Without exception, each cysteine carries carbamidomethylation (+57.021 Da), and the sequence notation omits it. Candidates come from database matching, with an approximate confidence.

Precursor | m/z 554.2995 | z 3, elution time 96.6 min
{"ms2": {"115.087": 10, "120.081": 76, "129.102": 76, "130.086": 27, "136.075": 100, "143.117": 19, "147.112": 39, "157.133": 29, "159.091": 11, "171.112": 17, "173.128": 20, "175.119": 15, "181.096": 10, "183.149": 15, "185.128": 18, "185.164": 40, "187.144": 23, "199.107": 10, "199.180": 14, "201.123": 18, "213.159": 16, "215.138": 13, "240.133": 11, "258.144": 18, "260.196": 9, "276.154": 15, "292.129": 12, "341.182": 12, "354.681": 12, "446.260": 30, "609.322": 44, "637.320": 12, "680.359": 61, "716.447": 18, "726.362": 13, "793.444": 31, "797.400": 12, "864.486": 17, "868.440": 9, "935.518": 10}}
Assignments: 129.102 (y1-H2O+) | 130.086 (y1-NH3+) | 136.075 (imm. Y) | 143.117 (int GL-CO) | 147.112 (y1+) | 157.133 (int AL-CO) | 171.112 (int GL) | 181.096 (int PT-H2O) | 185.128 (int AL) | 185.164 (a2+) | 199.107 (int PT) | 213.159 (b2+) | 258.144 (y2-H2O+) | 276.154 (y2+) | 292.129 (int AYG) | 341.182 (int PTAA) | 446.260 (y4+) | 609.322 (y5+) | 637.320 (b6-H2O+) | 680.359 (y6+) | 726.362 (b7+) | 793.444 (y7+) | 797.400 (b8+) | 864.486 (y8+) | 868.440 (b9+) | 935.518 (y9+)
Hits:
- IVN(+0.98)EPTAAALAYGLEK: probable
Mods: deamidation on N3
Chemical formula: C75H121N17O25
Mass error: +2.8 ppm
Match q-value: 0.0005
Neutral mass: 1659.877 Da

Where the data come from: Sample details: organism: Homo sapiens; material: dental calculus (archaeological). The peptides come from proteins digested with trypsin. Precursors were fragmented using HCD; instrument: Q Exactive Plus.